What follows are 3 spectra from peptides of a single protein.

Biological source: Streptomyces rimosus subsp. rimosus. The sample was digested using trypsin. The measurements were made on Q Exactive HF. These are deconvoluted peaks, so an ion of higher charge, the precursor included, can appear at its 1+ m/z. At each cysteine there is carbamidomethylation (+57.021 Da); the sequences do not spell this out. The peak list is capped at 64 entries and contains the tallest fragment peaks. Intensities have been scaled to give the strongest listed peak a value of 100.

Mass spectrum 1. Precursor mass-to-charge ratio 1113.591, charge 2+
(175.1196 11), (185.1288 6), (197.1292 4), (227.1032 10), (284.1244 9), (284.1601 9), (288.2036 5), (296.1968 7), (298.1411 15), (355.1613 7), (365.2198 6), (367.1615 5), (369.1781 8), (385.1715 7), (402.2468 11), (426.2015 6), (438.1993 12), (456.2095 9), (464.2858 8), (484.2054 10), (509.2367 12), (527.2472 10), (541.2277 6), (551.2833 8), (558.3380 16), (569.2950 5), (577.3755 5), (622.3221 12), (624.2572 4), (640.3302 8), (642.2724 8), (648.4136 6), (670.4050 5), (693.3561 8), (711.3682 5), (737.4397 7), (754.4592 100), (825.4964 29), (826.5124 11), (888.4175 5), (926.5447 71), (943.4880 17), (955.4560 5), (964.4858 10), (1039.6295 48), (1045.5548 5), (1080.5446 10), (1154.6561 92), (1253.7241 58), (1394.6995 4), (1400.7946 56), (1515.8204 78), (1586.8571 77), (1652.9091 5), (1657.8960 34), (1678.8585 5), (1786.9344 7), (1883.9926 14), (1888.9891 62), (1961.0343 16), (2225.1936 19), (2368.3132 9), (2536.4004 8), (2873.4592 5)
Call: LATGPEAADFVDITAPVGVNIR
Estimated probability: 0.99
Fragment assignments: y1 +R (175.1196) | y2 +I (288.2036) | y3 +N (402.2468) | y5 +GV (558.3380) | y7 +PV (754.4592) | y8 +A (825.4964) | y9 +T (926.5447) | y10 +I (1039.6295) | y11 +D (1154.6561) | y12 +V (1253.7241) | y13 +F (1400.7946) | y14 +D (1515.8204) | y15 +A (1586.8571) | y16 +A (1657.8960) | y17 +E (1786.9344) | y18 +P (1883.9926) | b2 +LA (185.1288) | b6 (569.2950) | b7 +A (640.3302) | b8 +A (711.3682) | y7-NH3 (737.4397) | b6-H2O (551.2833) | b7-H2O (622.3221) | b8-H2O (693.3561) | b10-H2O (955.4560) | internal PV (197.1292) | internal PE (227.1032) | internal GPE (284.1244) | internal PEA (298.1411) | internal GPEA (355.1613) | internal PEAA (369.1781) | internal TGPE (385.1715) | internal PEAAD (484.2054)

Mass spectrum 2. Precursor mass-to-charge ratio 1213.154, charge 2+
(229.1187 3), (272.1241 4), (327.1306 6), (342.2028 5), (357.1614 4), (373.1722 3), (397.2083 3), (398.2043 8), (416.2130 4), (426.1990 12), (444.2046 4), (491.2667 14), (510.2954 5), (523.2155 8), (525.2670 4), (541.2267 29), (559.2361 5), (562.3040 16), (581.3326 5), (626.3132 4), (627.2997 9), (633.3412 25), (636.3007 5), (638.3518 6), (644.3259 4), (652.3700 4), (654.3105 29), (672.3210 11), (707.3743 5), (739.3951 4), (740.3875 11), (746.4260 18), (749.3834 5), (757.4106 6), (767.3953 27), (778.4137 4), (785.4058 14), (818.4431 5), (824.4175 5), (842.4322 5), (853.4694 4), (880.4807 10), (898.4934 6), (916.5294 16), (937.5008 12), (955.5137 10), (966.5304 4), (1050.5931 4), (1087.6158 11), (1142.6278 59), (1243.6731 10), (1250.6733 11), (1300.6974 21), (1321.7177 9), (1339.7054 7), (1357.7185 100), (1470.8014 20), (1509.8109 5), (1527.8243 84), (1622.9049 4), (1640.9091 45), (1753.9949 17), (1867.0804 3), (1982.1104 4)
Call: EGTGVDLLLGIGGTPEGIIAACALK
Estimated probability: 0.99
Fragment assignments: y4 (491.2667) | y5 +A (562.3040) | y6 +A (633.3412) | y7 +I (746.4260) | y9 +GI (916.5294) | y11 +PE (1142.6278) | y12 +T (1243.6731) | y13 +G (1300.6974) | y14 +G (1357.7185) | y15 +I (1470.8014) | y16 +G (1527.8243) | y17 +L (1640.9091) | y18 +L (1753.9949) | y19 +L (1867.0804) | y20 +D (1982.1104) | b6 (559.2361) | b7 +L (672.3210) | b8 +L (785.4058) | b9 +L (898.4934) | b10 +G (955.5137) | y14-H2O (1339.7054) | y16-H2O (1509.8109) | y17-H2O (1622.9049) | b4-H2O (327.1306) | b5-H2O (426.1990) | b6-H2O (541.2267) | b7-H2O (654.3105) | b8-H2O (767.3953) | b9-H2O (880.4807) | b10-H2O (937.5008) | b11-H2O (1050.5931) | a7 (644.3259) | a8 (757.4106) | internal DL (229.1187) | internal GVD (272.1241) | internal DLL (342.2028) | internal TGVD (373.1722) | internal PEGI (397.2083) | internal PEGII (510.2954) | internal PEGIIA (581.3326)

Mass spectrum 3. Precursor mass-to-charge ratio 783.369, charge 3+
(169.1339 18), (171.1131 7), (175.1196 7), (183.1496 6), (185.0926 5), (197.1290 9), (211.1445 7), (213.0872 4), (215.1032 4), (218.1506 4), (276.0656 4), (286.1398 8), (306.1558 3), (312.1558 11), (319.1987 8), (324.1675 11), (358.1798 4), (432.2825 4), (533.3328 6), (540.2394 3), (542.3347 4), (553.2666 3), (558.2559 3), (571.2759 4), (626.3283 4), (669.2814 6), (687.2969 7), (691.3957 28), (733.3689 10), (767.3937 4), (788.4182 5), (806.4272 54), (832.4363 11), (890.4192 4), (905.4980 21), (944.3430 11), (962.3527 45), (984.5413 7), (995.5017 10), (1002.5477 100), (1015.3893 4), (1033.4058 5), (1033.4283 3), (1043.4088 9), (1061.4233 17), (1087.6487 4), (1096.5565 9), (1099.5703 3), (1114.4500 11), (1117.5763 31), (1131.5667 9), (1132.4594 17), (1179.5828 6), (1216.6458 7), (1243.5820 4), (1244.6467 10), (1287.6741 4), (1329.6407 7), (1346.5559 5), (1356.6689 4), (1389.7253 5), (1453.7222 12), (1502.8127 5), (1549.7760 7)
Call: VGDGTGAECDVAVDPVDGTTLTAK
Estimated probability: 0.99
Fragment assignments: y2 +AK (218.1506) | y3 +T (319.1987) | y4 +L (432.2825) | y5 +T (533.3328) | y7 +GT (691.3957) | y8 +D (806.4272) | y9 +V (905.4980) | y10 +P (1002.5477) | y11 +D (1117.5763) | y12 +V (1216.6458) | y13 +A (1287.6741) | b7 (558.2559) | b8 +E (687.2969) | b10 +CD (962.3527) | b11 +V (1061.4233) | b12 +A (1132.4594) | b14 +VD (1346.5559) | y8-H2O (788.4182) | y10-H2O (984.5413) | y11-H2O (1099.5703) | b7-H2O (540.2394) | b8-H2O (669.2814) | b10-H2O (944.3430) | b11-H2O (1043.4088) | b12-H2O (1114.4500) | a11 (1033.4283) | internal PV-CO (169.1339) | internal VA (171.1131) | internal DP-CO (185.0926) | internal PV (197.1290) | internal DP (213.0872) | internal DV (215.1032) | internal CD (276.0656) | internal DVA (286.1398) | internal VDP (312.1558) | internal PVDGTT (571.2759)

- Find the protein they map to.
  Fructose-1,6-bisphosphatase (glpX, A0ABY3YZG8).

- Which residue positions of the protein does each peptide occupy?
  VGDGTGAECDVAVDPVDGTTLTAK (88-111), LATGPEAADFVDITAPVGVNIR (140-161), EGTGVDLLLGIGGTPEGIIAACALK (215-239).

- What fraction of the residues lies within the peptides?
  71 of its 343 residues (21%).